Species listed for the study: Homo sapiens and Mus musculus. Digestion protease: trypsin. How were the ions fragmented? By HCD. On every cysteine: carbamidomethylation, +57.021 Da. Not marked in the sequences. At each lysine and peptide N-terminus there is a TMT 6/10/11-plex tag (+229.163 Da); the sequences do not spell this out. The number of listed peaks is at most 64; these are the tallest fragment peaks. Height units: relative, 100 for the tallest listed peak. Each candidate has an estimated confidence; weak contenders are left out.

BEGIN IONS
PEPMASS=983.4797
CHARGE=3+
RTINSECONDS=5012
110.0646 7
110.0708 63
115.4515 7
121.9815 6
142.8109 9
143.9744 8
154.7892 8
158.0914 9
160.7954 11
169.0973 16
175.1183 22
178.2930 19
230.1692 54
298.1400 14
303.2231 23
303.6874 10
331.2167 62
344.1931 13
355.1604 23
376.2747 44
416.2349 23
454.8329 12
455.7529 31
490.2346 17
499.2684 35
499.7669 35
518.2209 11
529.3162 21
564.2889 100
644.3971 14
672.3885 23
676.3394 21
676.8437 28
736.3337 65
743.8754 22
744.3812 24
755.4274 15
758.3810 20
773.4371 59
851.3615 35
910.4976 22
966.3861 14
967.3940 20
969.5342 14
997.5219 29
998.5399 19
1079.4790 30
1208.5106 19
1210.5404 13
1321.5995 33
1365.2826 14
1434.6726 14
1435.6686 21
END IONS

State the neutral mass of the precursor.
Subtract 1.00728 from the m/z and multiply the result by 3: 2947.417 Da.

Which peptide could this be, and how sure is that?
TPPFTHSPAEGYILELDDGDGGQFR
Reliability: very strong, 99%
Also possible: none found

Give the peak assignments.
110.0708 imm H
158.0914 y1-NH3
169.0973 internal-PA
175.1183 y1
230.1692 whole tag
298.1400 internal-PAE
303.2231 a1
331.2167 b1
355.1604 internal-PAEG
455.7529 b6^2+
490.2346 y4-NH3
499.2684 b7^2+
499.7669 b7^2+ iso1
518.2209 internal-PAEGY
564.2889 y5
644.3971 a4
672.3885 b4
676.3394 b11^2+
676.8437 b11^2+ iso1
736.3337 y7
755.4274 b5-H2O
773.4371 b5
851.3615 y8
910.4976 b6
966.3861 y9
969.5342 a7
997.5219 b7
1079.4790 y10
1208.5106 y11
1321.5995 y12
1434.6726 y13
1435.6686 y13 iso1